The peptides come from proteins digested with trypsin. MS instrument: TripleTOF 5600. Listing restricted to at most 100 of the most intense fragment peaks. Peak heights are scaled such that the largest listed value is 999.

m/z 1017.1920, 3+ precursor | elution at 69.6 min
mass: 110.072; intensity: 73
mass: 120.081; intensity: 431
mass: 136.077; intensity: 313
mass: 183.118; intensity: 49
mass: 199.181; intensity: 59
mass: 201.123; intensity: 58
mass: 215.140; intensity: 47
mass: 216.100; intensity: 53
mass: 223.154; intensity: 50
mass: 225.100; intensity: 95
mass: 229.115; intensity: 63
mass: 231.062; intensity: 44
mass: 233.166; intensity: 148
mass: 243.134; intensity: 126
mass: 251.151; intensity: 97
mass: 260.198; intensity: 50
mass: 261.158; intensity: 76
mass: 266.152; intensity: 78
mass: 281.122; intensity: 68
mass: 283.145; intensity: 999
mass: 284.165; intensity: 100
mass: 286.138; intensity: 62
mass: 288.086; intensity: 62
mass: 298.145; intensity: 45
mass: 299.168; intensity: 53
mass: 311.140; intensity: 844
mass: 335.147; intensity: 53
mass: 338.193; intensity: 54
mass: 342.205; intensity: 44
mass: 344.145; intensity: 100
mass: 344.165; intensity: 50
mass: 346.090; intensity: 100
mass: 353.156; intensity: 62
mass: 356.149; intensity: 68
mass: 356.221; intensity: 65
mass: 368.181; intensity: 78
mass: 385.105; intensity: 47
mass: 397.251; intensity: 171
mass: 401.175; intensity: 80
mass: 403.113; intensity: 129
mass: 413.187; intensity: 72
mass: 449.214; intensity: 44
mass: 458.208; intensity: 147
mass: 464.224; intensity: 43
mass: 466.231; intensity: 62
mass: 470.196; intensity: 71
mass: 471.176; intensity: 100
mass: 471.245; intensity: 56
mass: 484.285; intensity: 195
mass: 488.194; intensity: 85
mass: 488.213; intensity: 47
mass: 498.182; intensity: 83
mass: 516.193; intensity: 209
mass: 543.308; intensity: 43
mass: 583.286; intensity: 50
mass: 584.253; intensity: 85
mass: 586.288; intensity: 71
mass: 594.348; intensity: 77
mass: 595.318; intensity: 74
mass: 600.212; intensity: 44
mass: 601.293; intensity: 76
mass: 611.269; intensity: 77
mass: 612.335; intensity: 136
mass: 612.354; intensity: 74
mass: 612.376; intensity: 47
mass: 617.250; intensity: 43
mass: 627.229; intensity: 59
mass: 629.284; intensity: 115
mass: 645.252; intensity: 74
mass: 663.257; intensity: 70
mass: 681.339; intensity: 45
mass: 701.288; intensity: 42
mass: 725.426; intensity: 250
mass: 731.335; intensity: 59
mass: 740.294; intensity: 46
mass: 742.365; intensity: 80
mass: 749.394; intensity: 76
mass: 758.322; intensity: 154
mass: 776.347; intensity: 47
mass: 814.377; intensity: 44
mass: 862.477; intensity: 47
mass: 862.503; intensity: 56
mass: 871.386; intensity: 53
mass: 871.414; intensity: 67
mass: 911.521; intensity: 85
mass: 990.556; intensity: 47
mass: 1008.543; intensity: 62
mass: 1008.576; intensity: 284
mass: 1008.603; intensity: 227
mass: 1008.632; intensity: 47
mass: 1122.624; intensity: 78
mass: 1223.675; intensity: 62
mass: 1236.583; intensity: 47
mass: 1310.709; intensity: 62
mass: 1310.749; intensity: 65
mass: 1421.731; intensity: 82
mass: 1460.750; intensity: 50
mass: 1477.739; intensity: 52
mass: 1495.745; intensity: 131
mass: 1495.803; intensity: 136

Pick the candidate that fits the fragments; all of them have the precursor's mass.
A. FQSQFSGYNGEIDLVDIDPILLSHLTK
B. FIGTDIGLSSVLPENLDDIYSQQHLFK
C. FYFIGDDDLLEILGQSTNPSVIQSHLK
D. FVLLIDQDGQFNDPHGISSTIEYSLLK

C - FYFIGDDDLLEILGQSTNPSVIQSHLK. The number of matched b and y ions is 0 for A, 1 for B, 14 for C and 2 for D.

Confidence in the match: almost certain
Annotated peaks:
mz,ion
260.198,y2
397.251,y3
484.285,y4
612.354,y5
725.426,y6
911.521,y8
1008.576,y9
1122.624,y10
1223.675,y11
612.335,y11²⁺
1310.709,y12
1495.803,y14
311.140,b2
458.208,b3
595.318,y5-NH3
990.556,y9-H2O
1421.731,y13-NH3
283.145,a2
215.140,int LE-CO
216.100,int QS
223.154,int HL-CO
225.100,int SH
231.062,int DD
233.166,int FI-CO
243.134,int LE
251.151,int HL
261.158,int FI
286.138,int IGD
335.147,int QSH-H2O
342.205,int DLL
344.145,int DDL
346.090,int DDD
353.156,int QSH
471.245,int DLLE
110.072,imm. H
120.081,imm. F
136.077,imm. Y